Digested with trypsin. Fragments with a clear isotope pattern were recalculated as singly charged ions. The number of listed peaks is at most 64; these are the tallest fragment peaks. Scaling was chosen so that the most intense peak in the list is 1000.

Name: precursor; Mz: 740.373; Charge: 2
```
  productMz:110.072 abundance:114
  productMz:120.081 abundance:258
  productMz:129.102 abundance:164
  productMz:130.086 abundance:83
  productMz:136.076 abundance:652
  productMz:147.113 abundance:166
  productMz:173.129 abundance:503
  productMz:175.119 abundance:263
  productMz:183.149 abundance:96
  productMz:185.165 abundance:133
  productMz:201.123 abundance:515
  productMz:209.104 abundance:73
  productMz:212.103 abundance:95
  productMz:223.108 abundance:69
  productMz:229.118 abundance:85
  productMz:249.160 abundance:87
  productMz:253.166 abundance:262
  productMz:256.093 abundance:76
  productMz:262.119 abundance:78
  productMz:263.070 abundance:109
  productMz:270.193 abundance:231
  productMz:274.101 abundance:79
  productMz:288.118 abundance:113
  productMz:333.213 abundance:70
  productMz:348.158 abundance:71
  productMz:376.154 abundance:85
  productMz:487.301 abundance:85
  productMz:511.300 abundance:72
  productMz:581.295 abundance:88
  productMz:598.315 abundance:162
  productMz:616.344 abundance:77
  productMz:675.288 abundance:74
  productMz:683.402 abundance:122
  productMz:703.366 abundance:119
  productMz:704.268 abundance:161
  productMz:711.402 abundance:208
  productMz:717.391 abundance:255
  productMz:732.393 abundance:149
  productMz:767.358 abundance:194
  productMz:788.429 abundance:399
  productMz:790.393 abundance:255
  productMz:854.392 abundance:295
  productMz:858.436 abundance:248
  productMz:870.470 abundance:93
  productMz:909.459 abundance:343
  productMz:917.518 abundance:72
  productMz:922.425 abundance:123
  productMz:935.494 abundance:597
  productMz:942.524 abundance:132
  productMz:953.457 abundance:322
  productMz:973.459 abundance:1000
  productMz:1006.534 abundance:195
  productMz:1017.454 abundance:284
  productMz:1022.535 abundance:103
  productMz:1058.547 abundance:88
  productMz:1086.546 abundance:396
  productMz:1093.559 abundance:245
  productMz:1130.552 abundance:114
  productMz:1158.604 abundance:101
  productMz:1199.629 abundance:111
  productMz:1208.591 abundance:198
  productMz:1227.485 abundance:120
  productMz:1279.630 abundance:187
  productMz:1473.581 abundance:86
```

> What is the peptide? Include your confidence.
SLADSAFATEAAAVR 99%

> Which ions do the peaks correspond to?
imm(F) = 120.081, a2 = 173.129, y1 = 175.119, b2 = 201.123, y5 = 487.301, y6 = 616.344, y7 = 717.391, y8 = 788.429, y9 = 935.494, y10 = 1006.534, y11 = 1093.559, y12 = 1208.591, y13 = 1279.630